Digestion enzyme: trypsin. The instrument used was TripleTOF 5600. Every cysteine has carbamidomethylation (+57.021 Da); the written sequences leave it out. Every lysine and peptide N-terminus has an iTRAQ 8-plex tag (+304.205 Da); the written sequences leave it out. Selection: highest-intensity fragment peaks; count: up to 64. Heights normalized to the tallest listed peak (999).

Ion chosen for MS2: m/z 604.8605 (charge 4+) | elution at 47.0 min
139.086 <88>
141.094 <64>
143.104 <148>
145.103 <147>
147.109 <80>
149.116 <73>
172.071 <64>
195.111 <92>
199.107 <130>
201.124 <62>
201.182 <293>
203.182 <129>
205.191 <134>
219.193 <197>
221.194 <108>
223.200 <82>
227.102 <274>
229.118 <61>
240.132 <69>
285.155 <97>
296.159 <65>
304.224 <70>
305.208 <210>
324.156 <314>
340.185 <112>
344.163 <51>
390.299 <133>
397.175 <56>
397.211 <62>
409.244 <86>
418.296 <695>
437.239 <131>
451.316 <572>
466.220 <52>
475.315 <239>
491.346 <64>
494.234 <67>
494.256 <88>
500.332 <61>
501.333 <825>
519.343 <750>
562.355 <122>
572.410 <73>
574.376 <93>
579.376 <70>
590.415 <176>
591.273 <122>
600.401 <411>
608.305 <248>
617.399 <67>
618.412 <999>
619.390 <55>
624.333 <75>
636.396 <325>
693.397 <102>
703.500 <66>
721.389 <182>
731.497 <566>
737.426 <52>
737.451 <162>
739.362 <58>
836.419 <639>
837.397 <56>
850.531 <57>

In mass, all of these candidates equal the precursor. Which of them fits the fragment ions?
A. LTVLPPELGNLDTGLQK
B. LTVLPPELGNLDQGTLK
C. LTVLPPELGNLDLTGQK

The answer is C.

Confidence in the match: confident
Annotation:
172.071	internal-GN
195.111	internal-PP
199.107	internal-PE-CO
201.124	internal-TV
227.102	internal-PE
229.118	internal-LD
285.155	internal-LGN
324.156	internal-PPE
340.185	internal-PEL
390.299	a1
418.296	b1
437.239	internal-LPPE
451.316	y1
491.346	a2
501.333	b2-H2O
519.343	b2
562.355	y2-NH3
579.376	y2
590.415	a3
600.401	b3-H2O
608.305	internal-PPELGN
618.412	b3
624.333	internal-PELGNL
636.396	y3
703.500	a4
731.497	b4
737.451	y4
850.531	y5